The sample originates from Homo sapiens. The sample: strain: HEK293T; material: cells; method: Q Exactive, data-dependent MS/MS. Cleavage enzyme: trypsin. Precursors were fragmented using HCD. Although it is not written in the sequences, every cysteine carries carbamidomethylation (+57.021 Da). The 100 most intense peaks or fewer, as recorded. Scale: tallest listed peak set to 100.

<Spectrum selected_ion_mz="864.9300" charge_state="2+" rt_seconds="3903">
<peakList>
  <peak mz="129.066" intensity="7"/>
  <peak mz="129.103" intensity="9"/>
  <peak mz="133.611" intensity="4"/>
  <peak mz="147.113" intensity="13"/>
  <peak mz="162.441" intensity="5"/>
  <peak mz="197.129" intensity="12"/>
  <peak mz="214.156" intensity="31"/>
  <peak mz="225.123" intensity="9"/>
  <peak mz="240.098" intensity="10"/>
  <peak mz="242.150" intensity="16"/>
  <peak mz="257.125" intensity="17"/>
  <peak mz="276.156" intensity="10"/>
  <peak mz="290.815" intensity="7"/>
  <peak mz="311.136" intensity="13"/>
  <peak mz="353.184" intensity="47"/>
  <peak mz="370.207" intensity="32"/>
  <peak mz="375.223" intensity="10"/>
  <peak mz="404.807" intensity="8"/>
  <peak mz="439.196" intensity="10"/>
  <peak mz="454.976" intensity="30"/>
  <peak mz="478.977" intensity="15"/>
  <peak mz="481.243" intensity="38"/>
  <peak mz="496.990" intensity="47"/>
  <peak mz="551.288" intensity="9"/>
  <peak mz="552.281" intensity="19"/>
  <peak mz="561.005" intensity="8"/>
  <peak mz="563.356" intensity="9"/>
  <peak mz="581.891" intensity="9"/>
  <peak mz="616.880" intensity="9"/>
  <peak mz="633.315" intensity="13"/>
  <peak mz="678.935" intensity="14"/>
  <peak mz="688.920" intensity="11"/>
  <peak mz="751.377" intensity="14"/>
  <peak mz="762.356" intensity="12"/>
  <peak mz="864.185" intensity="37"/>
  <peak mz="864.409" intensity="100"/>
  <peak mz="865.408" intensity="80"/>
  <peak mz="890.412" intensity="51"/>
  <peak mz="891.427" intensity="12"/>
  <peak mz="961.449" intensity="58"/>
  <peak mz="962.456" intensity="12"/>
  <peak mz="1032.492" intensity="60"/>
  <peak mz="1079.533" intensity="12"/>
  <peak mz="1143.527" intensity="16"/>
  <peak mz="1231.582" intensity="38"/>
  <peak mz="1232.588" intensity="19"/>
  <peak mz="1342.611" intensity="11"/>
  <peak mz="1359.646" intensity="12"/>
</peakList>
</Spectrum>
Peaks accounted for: 147.11: y1+; 276.16: y2+; 375.22: y3+; 633.32: y5+; 762.36: y6+; 890.41: y8+; 961.45: y9+; 1032.49: y10+; 1231.58: y12+; 1359.65: y13+; 242.15: b2+; 370.21: b3+; 129.10: y1-H2O+; 1143.53: y11-NH3+; 1342.61: y13-NH3+; 225.12: b2-NH3+; 353.18: b3-NH3+; 481.24: b4-NH3+; 551.29: b5-H2O+; 552.28: b5-NH3+; 751.38: b7-NH3+; 1079.53: b11-NH3+; 214.16: a2+; 129.07: int AG; 257.13: int QQ; 962.46: y9+ M+1; 1232.59: y12+ M+1
Top hit: QLQQAQAAGAEQ(deam)EVEK [0.99]
Theoretical neutral mass: 1727.8326 Da | Precursor error: +7.4 ppm | Source protein: Flap endonuclease 1 (FEN1, P39748) | Observed mass: 1727.845 Da | Residues whose order the peaks leave open: Q1-L2, A5-Q6, G9-A10, Q12-E13